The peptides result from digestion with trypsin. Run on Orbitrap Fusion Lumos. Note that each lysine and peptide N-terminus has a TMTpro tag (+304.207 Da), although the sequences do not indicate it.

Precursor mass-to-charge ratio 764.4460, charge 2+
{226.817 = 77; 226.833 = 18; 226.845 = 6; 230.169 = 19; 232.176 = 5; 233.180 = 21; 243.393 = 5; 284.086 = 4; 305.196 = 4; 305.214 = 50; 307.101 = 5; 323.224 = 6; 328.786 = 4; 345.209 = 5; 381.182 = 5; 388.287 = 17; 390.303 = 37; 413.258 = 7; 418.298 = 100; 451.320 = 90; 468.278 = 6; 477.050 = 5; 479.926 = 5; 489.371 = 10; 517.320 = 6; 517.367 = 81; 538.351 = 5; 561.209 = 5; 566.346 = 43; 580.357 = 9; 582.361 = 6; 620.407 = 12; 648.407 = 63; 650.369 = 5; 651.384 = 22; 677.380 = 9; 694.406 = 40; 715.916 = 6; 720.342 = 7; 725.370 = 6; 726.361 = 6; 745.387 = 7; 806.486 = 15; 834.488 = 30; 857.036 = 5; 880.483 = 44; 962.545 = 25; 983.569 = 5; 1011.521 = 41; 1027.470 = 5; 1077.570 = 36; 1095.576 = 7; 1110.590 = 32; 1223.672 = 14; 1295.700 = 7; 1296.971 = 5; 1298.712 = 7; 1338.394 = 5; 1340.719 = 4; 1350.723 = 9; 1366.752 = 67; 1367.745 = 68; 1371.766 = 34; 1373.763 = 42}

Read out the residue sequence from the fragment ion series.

The precursor ion (m/z 764.4460, charge 2+) has a neutral mass of 1526.877 Da.

y series, reading in from the C-terminus, initial value water plus a proton (19.018):
y1 451.320: +432.302 = K(+304.21)
y2 566.346: +115.026 = D
y3 694.406: +128.060 = Q
y4 880.483: +186.077 = W
y5 1011.521: +131.038 = M
y6 1110.590: +99.069 = V
Going from the last y ion to the whole peptide (MH+): 417.29 = L/I with the terminal +304.21

b ions in order from the N-terminus, measured from a proton (1.007):
b1 418.298: +417.291 = L/I with the terminal +304.21
b2 517.367: +99.069 = V
b3 648.407: +131.040 = M
b4 834.488: +186.081 = W
b5 962.545: +128.057 = Q
b6 1077.570: +115.025 = D
Beyond the last b ion, up to the whole peptide (MH+, less water): 432.30 = K(+304.21)

The match is LVMWQDK (calculated mass 1526.878 Da). Telling L from I takes more than these masses.

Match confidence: 0.99
Annotated peaks: cleaved tag (305.214), a1 (390.303), b1 (418.298), y1 (451.320), a2 (489.371), b2 (517.367), int(MWQD) (561.209), y2 (566.346), a3 (620.407), b3 (648.407), y3-NH3 (677.380), y3 (694.406), a4 (806.486), b4 (834.488), y4 (880.483), b5 (962.545), y5 (1011.521), b6 (1077.570), y6 (1110.590)